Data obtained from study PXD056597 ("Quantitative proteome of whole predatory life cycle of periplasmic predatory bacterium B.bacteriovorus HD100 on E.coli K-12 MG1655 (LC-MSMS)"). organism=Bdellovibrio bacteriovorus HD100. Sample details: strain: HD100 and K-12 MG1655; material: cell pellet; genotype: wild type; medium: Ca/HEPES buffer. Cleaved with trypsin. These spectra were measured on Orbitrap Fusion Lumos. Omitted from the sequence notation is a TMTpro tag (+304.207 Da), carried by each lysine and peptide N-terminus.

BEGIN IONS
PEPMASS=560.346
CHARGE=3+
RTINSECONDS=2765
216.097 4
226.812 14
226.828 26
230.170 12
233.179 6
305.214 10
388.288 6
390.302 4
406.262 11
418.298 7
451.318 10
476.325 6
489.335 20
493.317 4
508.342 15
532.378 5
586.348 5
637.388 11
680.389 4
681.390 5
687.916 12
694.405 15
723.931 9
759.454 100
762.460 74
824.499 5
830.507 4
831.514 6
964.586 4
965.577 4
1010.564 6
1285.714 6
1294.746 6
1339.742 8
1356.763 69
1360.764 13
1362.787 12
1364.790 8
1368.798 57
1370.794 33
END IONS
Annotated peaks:
305.21,intact tag
406.26,b(1)
451.32,y(1)
493.32,b(3)++
508.34,y(2)
586.35,b(5)++
637.39,y(3)
694.41,y(4)
Possible peptides:
#1 TFKGEGK, fairly high, 90%
Mods: only the fixed ones | Molecular formula: C58[13C]21H130N12[15N]6O20 | Theoretical neutral mass: 1678.0235 Da | Share of listed intensity explained: 13% | Order not fixed by the main ion series: F2-K3